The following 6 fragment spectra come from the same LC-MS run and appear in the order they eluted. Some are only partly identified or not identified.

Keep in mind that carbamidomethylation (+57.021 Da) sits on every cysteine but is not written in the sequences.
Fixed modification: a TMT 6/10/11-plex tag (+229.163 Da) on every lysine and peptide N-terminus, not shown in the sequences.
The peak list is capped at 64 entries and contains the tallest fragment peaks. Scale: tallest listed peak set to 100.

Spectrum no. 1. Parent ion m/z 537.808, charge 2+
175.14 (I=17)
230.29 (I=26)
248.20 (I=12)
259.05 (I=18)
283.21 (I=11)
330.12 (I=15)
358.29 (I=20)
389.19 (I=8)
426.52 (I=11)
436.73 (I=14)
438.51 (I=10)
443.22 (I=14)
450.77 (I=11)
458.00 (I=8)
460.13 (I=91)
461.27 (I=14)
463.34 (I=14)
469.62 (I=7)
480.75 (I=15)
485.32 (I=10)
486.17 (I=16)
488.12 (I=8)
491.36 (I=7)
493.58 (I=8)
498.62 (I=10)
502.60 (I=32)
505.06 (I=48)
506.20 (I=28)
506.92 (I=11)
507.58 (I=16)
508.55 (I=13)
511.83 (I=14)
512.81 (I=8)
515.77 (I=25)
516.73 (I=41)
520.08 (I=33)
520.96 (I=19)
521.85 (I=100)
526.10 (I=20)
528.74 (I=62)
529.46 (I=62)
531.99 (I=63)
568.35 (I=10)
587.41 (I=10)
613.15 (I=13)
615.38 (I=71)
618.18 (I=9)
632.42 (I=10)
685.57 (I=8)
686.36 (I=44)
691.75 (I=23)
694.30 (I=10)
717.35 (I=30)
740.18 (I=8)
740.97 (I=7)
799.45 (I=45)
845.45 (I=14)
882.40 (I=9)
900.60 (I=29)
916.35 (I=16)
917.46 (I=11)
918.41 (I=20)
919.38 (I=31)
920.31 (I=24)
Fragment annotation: 175.14 = y1 +R, 389.19 = y3 +LT, 460.13 = y4 +A, 717.35 = y6 +QE, 358.29 = b1 +Q, 486.17 = b2 +Q, 615.38 = b3 +E, 686.36 = b4 +A, 799.45 = b5 +L, 900.60 = b6 +T, 443.22 = y4-NH3, 882.40 = b6-H2O, 587.41 = a3, 528.74 = precursor-H2O++, 461.27 = y4 iso1
What it could be:
1. QQEALTR, probability 80%

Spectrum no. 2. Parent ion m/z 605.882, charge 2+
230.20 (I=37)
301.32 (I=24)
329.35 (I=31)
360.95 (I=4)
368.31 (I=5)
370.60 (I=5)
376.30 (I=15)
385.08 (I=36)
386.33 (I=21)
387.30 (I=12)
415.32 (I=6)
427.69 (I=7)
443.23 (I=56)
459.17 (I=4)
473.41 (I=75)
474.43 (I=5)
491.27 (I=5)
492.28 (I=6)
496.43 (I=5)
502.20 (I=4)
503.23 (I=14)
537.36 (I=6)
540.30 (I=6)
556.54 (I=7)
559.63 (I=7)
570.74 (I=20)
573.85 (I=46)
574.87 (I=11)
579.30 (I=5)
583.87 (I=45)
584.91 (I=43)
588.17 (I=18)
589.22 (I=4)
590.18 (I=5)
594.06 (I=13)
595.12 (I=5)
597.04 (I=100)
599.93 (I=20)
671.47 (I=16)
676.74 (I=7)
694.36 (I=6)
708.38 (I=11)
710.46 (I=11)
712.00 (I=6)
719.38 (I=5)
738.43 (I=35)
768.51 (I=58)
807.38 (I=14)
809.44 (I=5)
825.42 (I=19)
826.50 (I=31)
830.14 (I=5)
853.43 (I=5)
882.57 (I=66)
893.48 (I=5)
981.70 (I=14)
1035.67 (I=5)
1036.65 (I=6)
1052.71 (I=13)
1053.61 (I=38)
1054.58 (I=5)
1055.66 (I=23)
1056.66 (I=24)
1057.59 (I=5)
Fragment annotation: 376.30 = y1 +K, 473.41 = y2 +P, 671.47 = y4 +PT, 768.51 = y5 +P, 385.08 = y5++, 825.42 = y6 +G, 882.57 = y7 +G, 329.35 = b1 +V, 386.33 = b2 +G, 443.23 = b3 +G, 540.30 = b4 +P, 738.43 = b6 +PT, 368.31 = b2-H2O, 301.32 = a1, 415.32 = a3, 710.46 = a6, 597.04 = precursor-H2O++, 474.43 = y2 iso1
What it could be:
1. VGGPPTPK, probability 95%

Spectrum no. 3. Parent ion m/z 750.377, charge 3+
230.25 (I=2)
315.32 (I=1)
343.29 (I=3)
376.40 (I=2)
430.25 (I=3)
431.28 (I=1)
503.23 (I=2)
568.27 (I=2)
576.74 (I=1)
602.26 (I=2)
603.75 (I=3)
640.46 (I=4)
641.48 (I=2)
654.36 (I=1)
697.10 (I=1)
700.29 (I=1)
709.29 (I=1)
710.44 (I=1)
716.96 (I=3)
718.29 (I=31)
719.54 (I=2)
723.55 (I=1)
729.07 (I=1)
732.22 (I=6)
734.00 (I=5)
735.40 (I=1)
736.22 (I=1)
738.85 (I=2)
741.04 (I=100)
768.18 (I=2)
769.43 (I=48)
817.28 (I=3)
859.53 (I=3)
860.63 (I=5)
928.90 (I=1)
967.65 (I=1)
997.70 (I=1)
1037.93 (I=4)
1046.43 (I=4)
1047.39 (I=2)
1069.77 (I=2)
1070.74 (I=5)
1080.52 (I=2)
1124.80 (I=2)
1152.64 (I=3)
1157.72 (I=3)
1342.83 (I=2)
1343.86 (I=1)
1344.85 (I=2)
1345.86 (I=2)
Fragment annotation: 817.28 = y6, 741.04 = y12++, 769.43 = b4, 1080.52 = b7 +PTL, 716.96 = b10++ +PVR, 1037.93 = b15++, 1152.64 = y9-NH3
What it could be:
1. YCTDPTLPVRPWCQAR, probability 85%

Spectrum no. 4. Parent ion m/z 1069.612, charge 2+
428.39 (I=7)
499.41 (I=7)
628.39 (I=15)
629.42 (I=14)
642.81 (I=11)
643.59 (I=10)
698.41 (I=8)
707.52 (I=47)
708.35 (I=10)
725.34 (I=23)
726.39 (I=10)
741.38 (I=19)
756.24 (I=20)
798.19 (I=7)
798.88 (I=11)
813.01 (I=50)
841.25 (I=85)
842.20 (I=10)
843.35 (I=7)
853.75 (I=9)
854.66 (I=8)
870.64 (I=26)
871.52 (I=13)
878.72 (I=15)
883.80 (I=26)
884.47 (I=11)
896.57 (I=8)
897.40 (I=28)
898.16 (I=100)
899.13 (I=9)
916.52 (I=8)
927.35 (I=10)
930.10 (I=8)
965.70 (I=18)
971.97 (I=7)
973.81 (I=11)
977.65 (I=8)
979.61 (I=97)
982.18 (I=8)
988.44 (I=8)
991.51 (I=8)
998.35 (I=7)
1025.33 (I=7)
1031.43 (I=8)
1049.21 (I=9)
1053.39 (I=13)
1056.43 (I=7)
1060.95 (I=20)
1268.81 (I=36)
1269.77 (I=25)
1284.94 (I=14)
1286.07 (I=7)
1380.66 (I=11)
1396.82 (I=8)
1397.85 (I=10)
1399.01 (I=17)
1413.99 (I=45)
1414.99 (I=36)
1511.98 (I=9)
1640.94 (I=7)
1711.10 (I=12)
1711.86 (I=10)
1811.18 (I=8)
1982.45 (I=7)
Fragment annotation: no ion series assigned
What it could be: not identified

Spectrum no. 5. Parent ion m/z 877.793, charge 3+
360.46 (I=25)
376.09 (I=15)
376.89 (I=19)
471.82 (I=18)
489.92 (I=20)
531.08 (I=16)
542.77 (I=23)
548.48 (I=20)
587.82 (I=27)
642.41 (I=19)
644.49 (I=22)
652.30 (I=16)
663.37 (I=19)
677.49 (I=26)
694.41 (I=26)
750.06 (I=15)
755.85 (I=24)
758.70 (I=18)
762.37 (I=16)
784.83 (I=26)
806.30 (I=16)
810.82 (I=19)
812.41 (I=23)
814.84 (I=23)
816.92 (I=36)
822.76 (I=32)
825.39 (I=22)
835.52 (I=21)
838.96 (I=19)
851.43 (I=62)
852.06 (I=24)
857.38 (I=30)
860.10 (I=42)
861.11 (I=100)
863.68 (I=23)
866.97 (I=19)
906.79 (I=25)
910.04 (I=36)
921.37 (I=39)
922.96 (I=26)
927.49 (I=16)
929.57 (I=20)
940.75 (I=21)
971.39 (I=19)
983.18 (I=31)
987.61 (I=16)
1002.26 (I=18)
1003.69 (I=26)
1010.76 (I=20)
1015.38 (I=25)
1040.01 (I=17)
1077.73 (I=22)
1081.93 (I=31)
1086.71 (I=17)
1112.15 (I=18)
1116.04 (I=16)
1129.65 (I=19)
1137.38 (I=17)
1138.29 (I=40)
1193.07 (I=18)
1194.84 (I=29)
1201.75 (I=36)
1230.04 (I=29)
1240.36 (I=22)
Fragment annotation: no ion series assigned
What it could be: unknown

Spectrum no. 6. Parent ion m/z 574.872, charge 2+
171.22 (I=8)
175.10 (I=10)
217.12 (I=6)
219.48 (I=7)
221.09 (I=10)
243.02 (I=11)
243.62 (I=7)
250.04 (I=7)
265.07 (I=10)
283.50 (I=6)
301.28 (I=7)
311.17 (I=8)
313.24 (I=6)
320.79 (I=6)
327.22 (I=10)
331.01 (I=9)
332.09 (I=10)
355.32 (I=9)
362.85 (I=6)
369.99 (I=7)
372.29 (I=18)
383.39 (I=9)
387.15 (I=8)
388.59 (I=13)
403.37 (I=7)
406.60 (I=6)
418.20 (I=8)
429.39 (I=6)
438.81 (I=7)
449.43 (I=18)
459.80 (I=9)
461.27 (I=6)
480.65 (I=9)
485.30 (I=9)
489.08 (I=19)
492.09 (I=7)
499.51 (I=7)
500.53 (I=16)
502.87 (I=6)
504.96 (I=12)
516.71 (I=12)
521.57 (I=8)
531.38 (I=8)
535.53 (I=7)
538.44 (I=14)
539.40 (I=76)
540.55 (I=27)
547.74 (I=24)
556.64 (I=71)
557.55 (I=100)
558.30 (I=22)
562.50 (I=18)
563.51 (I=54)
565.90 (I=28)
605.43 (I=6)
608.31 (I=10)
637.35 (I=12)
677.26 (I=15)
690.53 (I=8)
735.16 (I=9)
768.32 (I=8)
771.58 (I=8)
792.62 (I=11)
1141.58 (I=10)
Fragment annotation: no ion series assigned
What it could be: unassigned

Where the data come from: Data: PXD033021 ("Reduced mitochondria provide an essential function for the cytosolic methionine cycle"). Sample source (organism): Paratrimastix pyriformis. Cleavage enzyme: trypsin. Tandem mass spectra were obtained on Orbitrap Fusion by means of CID fragmentation. MS2 resolution: low (0.5 m/z tolerance).